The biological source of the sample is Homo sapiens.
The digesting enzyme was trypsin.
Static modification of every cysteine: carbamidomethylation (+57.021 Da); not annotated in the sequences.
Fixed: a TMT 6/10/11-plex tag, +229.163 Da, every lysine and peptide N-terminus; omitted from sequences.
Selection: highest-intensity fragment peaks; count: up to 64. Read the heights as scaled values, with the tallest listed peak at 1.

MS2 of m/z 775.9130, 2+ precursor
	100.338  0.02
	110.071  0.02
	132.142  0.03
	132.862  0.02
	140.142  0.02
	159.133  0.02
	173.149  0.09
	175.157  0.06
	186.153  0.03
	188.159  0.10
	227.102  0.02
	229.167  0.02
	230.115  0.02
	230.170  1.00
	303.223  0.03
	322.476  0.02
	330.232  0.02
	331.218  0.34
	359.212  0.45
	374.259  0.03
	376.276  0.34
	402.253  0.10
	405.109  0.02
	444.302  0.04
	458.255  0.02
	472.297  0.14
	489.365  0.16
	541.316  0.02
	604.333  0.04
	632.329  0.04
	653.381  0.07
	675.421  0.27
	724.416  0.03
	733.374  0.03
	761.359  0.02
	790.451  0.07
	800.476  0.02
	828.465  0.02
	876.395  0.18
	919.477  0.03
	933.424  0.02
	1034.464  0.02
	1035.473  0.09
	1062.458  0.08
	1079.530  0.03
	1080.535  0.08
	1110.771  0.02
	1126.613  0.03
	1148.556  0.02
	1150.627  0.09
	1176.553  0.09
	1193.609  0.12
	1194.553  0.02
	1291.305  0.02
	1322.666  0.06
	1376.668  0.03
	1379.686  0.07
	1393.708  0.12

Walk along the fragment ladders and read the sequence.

Precursor record: m/z 775.9130 | charge 2+ | neutral mass 1549.811 Da.

The y ladder begins at 19.018 (water plus a proton) and is read from the C-terminus:
y1 376.276: +357.258 = K(+229.16)
y2 489.365: +113.089 = L/I
y4 675.421: +186.056 = a gap that may be A + D, or E + G (this step gives no order)
y5 790.451: +115.030 = D
y6 919.477: +129.026 = E
From the last y ion up to MH+: 631.34 = residues left unassigned

b series (read from the N-terminus; start 1.007, a proton):
b1 359.212: +358.205 = E with the terminal +229.16
b2 472.297: +113.085 = L/I
b3 632.329: +160.032 = C(+57.02)
b4 761.359: +129.030 = E
b5 876.395: +115.036 = D
b6 933.424: +57.029 = G
b7 1062.458: +129.034 = E
MH+ minus water minus the last b ion: 470.35 = a gap that may be K(+229.16) + L/I (this step gives no order)

The assignment is ELCEDGELK, and calculation gives its mass as 1549.806 Da. Note that the steps do not separate L from I.

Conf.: 99%
Peak identities: 230.17 (cleaved tag), 331.22 (a1), 359.21 (b1), 376.28 (y1), 405.11 (internal CED), 444.30 (a2), 472.30 (b2), 489.37 (y2), 604.33 (a3), 632.33 (b3), 675.42 (y4), 733.37 (a4), 761.36 (b4), 790.45 (y5), 876.40 (b5), 919.48 (y6), 933.42 (b6), 1034.46 (a7), 1062.46 (b7), 1079.53 (y7)